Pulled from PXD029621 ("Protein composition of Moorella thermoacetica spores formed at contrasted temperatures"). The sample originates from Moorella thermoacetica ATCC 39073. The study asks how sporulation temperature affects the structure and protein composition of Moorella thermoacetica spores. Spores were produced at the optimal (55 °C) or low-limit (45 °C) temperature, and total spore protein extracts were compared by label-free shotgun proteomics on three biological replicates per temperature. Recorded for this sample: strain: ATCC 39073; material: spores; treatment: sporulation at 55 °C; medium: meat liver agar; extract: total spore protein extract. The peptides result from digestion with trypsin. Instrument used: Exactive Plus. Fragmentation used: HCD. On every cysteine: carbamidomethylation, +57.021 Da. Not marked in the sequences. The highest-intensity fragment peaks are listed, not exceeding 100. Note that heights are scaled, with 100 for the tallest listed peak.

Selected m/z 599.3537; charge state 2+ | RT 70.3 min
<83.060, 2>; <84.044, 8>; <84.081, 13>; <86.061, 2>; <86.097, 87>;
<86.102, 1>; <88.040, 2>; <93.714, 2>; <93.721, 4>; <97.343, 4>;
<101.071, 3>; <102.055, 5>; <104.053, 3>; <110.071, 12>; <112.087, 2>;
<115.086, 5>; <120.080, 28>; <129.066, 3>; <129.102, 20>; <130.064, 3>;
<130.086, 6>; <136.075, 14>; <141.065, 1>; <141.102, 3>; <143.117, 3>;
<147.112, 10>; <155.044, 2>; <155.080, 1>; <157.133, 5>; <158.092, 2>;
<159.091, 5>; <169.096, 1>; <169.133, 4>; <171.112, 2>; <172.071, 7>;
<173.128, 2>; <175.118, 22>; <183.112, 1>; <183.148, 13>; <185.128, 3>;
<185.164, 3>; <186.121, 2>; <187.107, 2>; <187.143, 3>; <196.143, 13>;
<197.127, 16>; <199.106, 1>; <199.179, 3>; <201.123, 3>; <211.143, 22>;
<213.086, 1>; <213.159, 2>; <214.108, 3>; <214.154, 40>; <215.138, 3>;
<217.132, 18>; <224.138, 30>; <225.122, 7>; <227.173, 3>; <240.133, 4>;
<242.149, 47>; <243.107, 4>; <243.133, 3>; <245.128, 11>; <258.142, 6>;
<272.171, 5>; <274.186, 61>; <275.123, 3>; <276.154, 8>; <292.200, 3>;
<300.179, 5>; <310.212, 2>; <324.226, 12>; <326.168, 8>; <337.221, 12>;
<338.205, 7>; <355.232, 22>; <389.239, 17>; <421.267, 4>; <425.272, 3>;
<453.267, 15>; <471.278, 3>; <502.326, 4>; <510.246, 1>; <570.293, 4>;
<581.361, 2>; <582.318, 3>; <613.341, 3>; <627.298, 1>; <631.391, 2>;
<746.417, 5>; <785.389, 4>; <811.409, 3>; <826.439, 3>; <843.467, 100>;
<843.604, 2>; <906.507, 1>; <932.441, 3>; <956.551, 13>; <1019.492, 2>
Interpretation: QLIPFPIDVR
Estimated probability: 99%
PTMs: none | Stretches of unproven order: Q1-L2, P6-D8
Matched peaks:
* 84.044 = imm Q-NH3
* 86.097 = imm L/I
* 88.040 = imm D
* 101.071 = a1
* 112.087 = imm R-NH3
* 120.080 = imm F
* 158.092 = y1-NH3
* 175.118 = y1
* 183.148 = IP-CO internal
* 199.179 = LI-CO internal
* 211.143 = IP internal
* 214.154 = a2
* 217.132 = PF-CO internal
* 224.138 = b2-H2O
* 225.122 = b2-NH3
* 227.173 = LI internal
* 242.149 = b2
* 245.128 = PF internal
* 274.186 = y2
* 300.179 = y5++
* 324.226 = LIP internal
* 326.168 = PID internal
* 337.221 = b3-H2O
* 338.205 = b3-NH3
* 355.232 = b3
* 570.293 = PFPID internal
* 746.417 = y6
* 826.439 = y7-NH3
* 843.467 = y7
* 906.507 = b8-H2O
* 956.551 = y8